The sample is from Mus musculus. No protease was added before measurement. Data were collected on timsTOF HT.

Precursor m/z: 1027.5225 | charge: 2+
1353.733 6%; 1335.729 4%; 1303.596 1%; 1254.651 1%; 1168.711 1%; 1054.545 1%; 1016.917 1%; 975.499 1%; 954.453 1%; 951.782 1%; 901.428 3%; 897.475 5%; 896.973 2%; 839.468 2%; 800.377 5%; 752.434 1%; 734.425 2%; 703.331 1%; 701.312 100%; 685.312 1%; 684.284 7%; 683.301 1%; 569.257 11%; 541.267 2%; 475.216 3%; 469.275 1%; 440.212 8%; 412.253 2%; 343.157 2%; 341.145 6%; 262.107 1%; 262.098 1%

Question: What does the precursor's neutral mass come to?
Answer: (m/z − 1.00728) × 2 = 2053.030 Da.

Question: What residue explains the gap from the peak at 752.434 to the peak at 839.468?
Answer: It works out to 87.034, which fits serine (S) (residue mass 87.032).

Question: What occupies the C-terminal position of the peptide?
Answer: Asparagine (N).

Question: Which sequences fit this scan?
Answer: LAVQGPSVSSQVTVPENVEN, 99%

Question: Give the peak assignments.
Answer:
m/z 262.107: y2
m/z 341.145: internal-PEN
m/z 343.157: y3-H2O
m/z 412.253: b4
m/z 440.212: internal-VPEN
m/z 469.275: b5
m/z 475.216: y4
m/z 569.257: internal-PENVE
m/z 683.301: y6-H2O
m/z 684.284: y6-NH3
m/z 701.312: y6
m/z 734.425: b8-H2O
m/z 752.434: b8
m/z 800.377: y7
m/z 839.468: b9
m/z 901.428: y8
m/z 1054.545: b11
m/z 1254.651: b13
m/z 1335.729: b14-H2O
m/z 1353.733: b14

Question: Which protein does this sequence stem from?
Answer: Low-density lipoprotein receptor-related protein 2 (Lrp2, A2ARV4), residues 4538 to 4557.

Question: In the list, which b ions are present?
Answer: b4, b5, b8, b9, b11, b13 and b14.

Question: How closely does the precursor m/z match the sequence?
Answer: The expected m/z is 1027.5237, making the error -1.1 ppm.